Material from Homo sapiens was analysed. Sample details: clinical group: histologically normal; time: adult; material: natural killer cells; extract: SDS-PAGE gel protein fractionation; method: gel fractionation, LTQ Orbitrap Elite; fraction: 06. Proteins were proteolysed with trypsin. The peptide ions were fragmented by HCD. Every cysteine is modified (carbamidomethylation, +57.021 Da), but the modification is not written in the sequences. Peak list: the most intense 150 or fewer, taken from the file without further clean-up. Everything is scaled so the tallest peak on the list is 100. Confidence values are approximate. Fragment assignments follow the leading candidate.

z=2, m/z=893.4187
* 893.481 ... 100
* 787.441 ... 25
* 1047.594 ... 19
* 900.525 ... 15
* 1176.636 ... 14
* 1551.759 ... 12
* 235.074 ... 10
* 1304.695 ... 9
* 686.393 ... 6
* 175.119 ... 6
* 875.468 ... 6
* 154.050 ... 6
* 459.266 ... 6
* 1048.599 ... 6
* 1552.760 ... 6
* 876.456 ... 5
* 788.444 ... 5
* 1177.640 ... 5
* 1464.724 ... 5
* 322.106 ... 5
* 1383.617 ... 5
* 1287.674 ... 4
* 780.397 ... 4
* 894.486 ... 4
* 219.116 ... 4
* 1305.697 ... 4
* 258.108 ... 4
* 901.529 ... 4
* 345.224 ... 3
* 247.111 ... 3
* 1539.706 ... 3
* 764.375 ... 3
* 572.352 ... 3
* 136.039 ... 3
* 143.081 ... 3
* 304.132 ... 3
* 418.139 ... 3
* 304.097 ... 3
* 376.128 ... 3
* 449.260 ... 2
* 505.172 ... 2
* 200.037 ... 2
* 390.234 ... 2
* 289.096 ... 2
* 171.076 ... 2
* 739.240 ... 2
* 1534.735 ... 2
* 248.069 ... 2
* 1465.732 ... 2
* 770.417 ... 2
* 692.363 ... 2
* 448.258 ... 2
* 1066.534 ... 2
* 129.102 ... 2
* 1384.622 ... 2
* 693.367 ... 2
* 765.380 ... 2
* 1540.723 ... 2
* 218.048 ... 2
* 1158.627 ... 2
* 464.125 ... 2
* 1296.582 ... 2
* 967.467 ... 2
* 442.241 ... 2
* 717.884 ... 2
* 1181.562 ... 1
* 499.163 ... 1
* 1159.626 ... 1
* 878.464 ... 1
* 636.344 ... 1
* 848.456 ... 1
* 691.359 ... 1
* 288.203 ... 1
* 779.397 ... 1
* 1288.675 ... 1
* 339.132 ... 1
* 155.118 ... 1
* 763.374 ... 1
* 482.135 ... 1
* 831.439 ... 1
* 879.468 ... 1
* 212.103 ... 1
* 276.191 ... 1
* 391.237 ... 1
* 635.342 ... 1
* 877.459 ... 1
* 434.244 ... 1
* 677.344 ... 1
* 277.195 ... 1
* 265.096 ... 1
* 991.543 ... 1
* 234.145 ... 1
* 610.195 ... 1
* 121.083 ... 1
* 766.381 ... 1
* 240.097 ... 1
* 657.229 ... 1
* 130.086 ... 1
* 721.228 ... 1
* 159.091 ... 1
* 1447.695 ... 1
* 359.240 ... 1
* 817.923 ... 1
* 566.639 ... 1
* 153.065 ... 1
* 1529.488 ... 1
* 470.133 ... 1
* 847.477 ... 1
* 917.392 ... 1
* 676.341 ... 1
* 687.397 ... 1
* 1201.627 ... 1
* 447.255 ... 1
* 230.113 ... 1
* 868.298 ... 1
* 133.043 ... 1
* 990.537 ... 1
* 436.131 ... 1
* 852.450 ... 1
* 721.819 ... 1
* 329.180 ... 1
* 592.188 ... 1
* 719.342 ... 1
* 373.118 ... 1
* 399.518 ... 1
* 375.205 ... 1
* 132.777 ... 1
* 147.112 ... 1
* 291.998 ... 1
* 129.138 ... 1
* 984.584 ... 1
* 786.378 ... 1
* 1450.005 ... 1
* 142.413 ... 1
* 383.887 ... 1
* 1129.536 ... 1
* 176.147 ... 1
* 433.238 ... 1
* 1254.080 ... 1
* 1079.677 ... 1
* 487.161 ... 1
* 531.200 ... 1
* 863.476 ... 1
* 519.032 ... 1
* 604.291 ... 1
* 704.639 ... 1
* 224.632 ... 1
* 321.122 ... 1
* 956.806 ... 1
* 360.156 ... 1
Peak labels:
- 787.44: y7
- 1047.59: y9
- 900.53: y8
- 1176.64: y10
- 1551.76: y13
- 235.07: b2
- 1304.70: y11
- 686.39: y6
- 175.12: y1
- 459.27: y4
- 1048.60: y9 M+1
- 1552.76: y13 M+1
- 788.44: y7 M+1
- 1177.64: y10 M+1
- 1464.72: y12
- 322.11: b3
- 1287.67: y11-NH3
- 1305.70: y11 M+1
- 258.11: b3-CH4SO
- 901.53: y8 M+1
- 345.22: y3
- 572.35: y5
- 418.14: b4-CH4SO
- 304.10: b3-H2O
- 376.13: internal-SCQ
- 505.17: internal-SCQE
- 289.10: internal-CQ
- 171.08: b2-CH4SO
- 739.24: b6
- 1534.74: y13-NH3
- 248.07: internal-SC
- 1465.73: y12 M+1
- 770.42: y7-NH3
- 1158.63: y10-H2O
- 464.13: b4-H2O
- 442.24: y4-NH3
- 1159.63: y10-H2O M+1
- 288.20: y2
- 1288.68: y11-NH3 M+1
- 482.14: b4
- 610.20: b5
- 721.23: b6-H2O
- 1447.70: y12-NH3
- 687.40: y6 M+1
- 868.30: b7-H2O
- 133.04: imm. C(cam)
- 329.18: internal-ITN
- 592.19: b5-H2O
Proposed sequence: SM(ox)SCQEFITNLNGLR, firm
PTMs: oxidation on M2 | Mass error: +2.4 ppm | Backbone bonds with an ion: 13 of 14 | From protein: PH and SEC7 domain-containing protein 4 (PSD4, Q8NDX1) | Position in protein: 702-716 | Taxon: Homo sapiens | Observed mass: 1784.823 Da